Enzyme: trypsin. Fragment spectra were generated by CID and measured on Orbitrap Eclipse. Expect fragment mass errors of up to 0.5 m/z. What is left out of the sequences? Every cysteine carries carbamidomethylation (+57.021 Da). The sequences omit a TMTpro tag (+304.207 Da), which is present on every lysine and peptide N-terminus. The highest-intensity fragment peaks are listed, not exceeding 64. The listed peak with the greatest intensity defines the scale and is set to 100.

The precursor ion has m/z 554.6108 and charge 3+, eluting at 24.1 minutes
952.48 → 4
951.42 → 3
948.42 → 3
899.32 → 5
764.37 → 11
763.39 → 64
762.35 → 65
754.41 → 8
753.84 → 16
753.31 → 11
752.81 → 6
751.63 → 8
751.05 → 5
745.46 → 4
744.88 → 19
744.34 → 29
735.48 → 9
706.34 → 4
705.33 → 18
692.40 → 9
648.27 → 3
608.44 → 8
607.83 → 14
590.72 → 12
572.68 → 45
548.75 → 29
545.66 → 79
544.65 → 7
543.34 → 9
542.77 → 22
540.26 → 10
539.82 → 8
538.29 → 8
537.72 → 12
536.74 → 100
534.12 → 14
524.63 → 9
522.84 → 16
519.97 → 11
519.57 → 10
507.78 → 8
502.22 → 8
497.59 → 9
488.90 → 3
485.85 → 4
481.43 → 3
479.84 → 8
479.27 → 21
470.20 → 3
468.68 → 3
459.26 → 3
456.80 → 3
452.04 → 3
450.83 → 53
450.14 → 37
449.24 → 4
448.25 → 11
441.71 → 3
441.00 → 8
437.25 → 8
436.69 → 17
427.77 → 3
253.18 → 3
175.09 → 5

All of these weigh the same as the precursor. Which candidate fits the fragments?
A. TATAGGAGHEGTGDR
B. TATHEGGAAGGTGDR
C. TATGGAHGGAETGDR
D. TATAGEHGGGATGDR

TATGGAHGGAETGDR, option C.

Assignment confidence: firm
Assignments:
* 175.09 = y1
* 448.25 = y4
* 648.27 = y6
* 705.33 = y7
* 762.35 = y8
* 899.32 = y9
* 450.14 = y9^2
* 485.85 = y10^2
* 542.77 = y12^2
* 692.40 = b5
* 479.27 = b8^2
* 507.78 = b9^2
* 607.83 = b11^2
* 952.48 = y10-H2O
* 459.26 = b2-H2O
* 735.48 = b14-H2O^2 or a6
* 744.34 = b14^2 or y8-H2O
* 548.75 = precursor-H2O^3
* 706.34 = y7 iso1